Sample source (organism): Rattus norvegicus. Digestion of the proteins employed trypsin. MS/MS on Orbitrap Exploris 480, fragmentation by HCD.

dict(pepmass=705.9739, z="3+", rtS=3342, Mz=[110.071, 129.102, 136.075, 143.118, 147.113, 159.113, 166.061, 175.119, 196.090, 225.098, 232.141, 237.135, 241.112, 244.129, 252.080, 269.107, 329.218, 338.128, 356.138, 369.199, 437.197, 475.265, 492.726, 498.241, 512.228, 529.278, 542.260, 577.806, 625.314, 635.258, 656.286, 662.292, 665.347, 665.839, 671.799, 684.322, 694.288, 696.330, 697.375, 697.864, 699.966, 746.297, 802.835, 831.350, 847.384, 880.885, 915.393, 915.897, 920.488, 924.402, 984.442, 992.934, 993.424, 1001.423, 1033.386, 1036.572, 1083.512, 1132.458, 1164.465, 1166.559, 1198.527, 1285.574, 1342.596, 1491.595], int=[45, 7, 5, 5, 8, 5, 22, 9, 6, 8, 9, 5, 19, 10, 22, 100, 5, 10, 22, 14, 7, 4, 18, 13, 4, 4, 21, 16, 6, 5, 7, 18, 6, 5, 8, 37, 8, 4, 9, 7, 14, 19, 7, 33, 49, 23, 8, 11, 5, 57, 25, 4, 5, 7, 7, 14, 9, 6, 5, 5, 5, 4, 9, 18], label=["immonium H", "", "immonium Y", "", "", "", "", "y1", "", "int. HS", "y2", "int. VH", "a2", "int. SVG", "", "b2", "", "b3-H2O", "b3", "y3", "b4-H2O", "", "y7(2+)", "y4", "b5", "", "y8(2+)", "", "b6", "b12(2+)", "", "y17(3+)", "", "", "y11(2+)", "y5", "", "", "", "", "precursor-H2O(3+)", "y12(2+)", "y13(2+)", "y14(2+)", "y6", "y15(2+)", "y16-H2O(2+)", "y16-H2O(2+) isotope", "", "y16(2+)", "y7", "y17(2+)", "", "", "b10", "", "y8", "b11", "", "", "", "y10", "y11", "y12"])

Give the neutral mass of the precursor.
(m/z − 1.00728) × 3 = 2114.900 Da.

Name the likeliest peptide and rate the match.
  MHSVGIC[Methylthio]GSDVHYWEHGR | firm, 99%